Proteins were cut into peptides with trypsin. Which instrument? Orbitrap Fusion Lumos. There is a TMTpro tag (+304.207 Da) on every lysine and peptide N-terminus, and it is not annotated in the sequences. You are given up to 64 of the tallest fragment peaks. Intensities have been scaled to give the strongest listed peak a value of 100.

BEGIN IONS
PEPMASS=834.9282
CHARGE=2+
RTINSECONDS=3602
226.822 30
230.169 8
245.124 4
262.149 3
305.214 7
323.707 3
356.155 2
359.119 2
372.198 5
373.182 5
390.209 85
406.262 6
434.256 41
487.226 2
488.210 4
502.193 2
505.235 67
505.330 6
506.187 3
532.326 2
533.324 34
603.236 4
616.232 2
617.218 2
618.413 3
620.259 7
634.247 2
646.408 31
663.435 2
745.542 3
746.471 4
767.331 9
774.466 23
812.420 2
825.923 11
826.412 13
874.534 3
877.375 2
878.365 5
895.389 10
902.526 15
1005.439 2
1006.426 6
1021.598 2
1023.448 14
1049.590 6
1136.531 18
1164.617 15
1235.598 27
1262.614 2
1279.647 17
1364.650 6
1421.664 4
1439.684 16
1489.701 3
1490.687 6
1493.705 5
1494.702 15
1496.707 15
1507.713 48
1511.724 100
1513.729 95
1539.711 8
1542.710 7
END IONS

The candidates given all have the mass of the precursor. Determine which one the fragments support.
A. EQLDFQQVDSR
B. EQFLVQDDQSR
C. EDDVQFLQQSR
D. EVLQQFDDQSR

Option D.

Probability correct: 0.99
Peak labels: y2 262.15, y3 390.21, y4 505.24, y5 620.26, y6 767.33, y7 895.39, y8 1023.45, y9 1136.53, y10 1235.60, b1 434.26, b2 533.32, b3 646.41, b4 774.47, b5 902.53, b6 1049.59, b7 1164.62, b8 1279.65, y2-NH3 245.12, y3-H2O 372.20, y3-NH3 373.18, y4-H2O 487.23, y4-NH3 488.21, y5-NH3 603.24, y7-H2O 877.38, y7-NH3 878.37, y8-H2O 1005.44, y8-NH3 1006.43, b8-NH3 1262.61, a1 406.26, a2 505.33, a3 618.41, a4 746.47, a5 874.53, a6 1021.60, prec-H2O^2+ 825.92, prec-NH3^2+ 826.41, DDQ internal 359.12, QFDD internal 506.19, tag ion 305.21